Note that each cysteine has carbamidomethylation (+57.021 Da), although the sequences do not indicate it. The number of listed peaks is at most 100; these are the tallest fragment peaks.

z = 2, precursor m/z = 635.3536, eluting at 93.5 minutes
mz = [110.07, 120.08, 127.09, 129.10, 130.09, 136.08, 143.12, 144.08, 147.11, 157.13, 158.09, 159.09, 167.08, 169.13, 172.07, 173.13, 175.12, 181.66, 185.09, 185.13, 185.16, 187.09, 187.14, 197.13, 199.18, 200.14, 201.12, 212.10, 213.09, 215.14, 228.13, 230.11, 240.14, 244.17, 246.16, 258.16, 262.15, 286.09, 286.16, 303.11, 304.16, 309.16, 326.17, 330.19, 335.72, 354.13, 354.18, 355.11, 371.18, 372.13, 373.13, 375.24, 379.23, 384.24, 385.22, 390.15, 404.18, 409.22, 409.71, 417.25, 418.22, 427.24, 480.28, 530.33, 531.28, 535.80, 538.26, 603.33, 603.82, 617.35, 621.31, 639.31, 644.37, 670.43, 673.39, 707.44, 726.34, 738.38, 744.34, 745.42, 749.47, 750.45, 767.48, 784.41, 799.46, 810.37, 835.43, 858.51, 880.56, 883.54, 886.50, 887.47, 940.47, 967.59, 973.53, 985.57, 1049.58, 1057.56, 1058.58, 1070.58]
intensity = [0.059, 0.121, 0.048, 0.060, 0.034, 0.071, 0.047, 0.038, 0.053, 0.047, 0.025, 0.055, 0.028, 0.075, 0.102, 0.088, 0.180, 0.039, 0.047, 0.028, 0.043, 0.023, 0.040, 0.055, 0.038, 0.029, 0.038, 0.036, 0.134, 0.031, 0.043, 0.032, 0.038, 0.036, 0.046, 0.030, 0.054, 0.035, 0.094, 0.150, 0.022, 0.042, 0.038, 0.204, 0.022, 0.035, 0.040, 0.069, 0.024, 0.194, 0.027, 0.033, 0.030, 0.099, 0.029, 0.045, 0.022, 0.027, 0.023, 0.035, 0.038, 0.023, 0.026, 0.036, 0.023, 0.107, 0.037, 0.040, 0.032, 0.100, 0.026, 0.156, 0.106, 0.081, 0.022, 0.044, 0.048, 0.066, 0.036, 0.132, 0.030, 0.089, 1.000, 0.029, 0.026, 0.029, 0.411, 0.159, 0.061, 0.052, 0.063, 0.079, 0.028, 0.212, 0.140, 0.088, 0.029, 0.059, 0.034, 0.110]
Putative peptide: NGMSIPPALTLR - 99%
Molecular formula: C55H96N16O16S; Mass error: +1.2 ppm; Share of listed intensity explained: 34%; Bond coverage: 6 of 11; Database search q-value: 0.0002; Source protein: Putative L-lactate dehydrogenase (lldD, P9WND5); Species: Mycobacterium tuberculosis
Assignments: 175.12 is y1, 670.43 is y6, 335.72 is y6++, 767.48 is y7, 384.24 is y7++, 880.56 is y8, 967.59 is y9, 172.07 is b2, 303.11 is b3, 390.15 is b4, 158.09 is y1-NH3, 749.47 is y7-H2O, 750.45 is y7-NH3, 375.24 is y7-H2O++, 286.09 is b3-NH3, 372.13 is b4-H2O, 144.08 is a2, 379.23 is internal-IPPA, 480.28 is internal-PPALT

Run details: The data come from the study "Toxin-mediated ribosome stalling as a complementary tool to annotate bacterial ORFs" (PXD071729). organism=Mycobacterium tuberculosis H37Rv. Enzymatic digestion was performed using trypsin. Mass spectrometer: Orbitrap Eclipse.